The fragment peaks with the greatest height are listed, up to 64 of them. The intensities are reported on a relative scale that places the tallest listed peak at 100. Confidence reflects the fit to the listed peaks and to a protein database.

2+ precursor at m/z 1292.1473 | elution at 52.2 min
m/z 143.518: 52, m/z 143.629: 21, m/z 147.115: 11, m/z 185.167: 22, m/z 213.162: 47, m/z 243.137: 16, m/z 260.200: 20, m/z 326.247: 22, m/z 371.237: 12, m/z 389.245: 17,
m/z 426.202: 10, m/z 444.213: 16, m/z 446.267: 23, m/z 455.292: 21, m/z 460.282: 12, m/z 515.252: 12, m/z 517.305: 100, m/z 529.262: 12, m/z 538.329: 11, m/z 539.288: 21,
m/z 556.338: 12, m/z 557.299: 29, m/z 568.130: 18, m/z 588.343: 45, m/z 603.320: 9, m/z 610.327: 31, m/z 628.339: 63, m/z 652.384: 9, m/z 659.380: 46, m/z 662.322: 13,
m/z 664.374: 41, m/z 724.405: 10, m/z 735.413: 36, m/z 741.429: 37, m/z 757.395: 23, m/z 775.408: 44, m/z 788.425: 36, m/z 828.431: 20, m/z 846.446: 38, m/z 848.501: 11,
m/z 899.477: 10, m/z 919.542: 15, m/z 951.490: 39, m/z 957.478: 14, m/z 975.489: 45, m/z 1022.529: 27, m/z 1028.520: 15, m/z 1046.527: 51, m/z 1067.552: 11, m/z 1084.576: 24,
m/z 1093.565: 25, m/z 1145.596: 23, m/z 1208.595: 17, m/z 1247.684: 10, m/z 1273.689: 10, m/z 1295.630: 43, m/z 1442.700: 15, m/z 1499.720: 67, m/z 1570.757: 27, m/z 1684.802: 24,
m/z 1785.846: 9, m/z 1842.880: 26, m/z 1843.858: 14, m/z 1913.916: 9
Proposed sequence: VIIETNAGTNAGFSDAAYEAAGAEIK, almost certain
Chemical formula: C112H175N29O41
Precursor error: +11.6 ppm
Share of listed intensity explained: 52%
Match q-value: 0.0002
Species: Carnobacterium maltaromaticum
Measured neutral mass: 2582.280 Da
Annotated peaks: 147.115 -> y1, 185.167 -> a2, 213.162 -> b2, 243.137 -> internal IE, 260.200 -> y2, 326.247 -> b3, 371.237 -> y3-18, 389.245 -> y3, 455.292 -> b4, 460.282 -> y4, 517.305 -> y5, 538.329 -> b5-18, 556.338 -> b5, 588.343 -> y6, 659.380 -> y7, 741.429 -> b7, 788.425 -> y8, 951.490 -> y9, 1022.529 -> y10, 1067.552 -> b11-17, 1084.576 -> b11, 1093.565 -> y11, 1208.595 -> y12, 1295.630 -> y13, 1442.700 -> y14, 1499.720 -> y15, 1570.757 -> y16, 1684.802 -> y17, 1785.846 -> y18, 1842.880 -> y19, 1913.916 -> y20

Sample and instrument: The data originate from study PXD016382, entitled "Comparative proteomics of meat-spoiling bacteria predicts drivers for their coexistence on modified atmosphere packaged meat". Sample details: material: bacterial cells; medium: meat simulation medium; time: exponential growth phase. Protease: trypsin. Instrument = Q Exactive HF-X; fragmentation = HCD.